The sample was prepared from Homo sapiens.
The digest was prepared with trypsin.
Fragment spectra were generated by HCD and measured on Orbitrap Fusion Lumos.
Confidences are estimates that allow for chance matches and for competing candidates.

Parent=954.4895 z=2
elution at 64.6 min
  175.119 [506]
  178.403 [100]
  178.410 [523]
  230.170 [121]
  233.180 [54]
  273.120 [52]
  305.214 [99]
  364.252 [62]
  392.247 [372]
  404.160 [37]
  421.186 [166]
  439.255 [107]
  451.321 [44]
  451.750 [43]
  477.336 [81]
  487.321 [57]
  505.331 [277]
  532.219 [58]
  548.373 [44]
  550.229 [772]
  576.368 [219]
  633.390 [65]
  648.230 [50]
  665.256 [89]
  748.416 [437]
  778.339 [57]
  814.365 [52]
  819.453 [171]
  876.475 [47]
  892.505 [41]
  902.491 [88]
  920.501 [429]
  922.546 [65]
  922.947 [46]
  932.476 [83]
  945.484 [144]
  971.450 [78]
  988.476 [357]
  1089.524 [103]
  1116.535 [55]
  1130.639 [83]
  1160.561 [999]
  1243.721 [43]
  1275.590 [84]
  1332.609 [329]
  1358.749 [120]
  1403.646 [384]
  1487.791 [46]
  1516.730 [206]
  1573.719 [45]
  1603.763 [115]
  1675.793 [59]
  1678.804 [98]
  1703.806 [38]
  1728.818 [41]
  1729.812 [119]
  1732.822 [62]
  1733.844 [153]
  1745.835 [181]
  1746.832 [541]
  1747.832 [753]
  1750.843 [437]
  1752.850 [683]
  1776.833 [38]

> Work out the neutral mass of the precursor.
Using (m/z − 1.00728) × 2, the mass is 1906.964 Da.

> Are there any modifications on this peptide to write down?
Yes. Reportable: a TMTpro tag on the N-terminus.

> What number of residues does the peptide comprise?
The peptide is 15 residues long.

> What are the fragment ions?
y1 +R = 175.119, y3 +MD = 421.186, y4 +E = 550.229, y5 +D = 665.256, y6 +L = 778.339, y8 +PL = 988.476, y9 +T = 1089.524, y10 +A = 1160.561, y11 +D = 1275.590, y12 +G = 1332.609, y13 +A = 1403.646, y14 +I = 1516.730, b1 +[TMTpro]-S = 392.247, b2 +I = 505.331, b3 +A = 576.368, b4 +G = 633.390, b5 +D = 748.416, b6 +A = 819.453, b7 +T = 920.501, b9 +PL = 1130.639, b10 +L = 1243.721, b11 +D = 1358.749, b12 +E = 1487.791, b14 +MD = 1733.844, y2-NH3 = 273.120, y3-NH3 = 404.160, y4-H2O = 532.219, y5-NH3 = 648.230, y8-NH3 = 971.450, b2-H2O = 487.321, b7-H2O = 902.491, a1 = 364.252, a2 = 477.336, a3 = 548.373, a7 = 892.505, p-H2O 2+ = 945.484, int. PLLD = 439.255, tag ion = 305.214

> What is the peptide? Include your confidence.
[TMTpro]-SIAGDATPLLDEMDR (99%)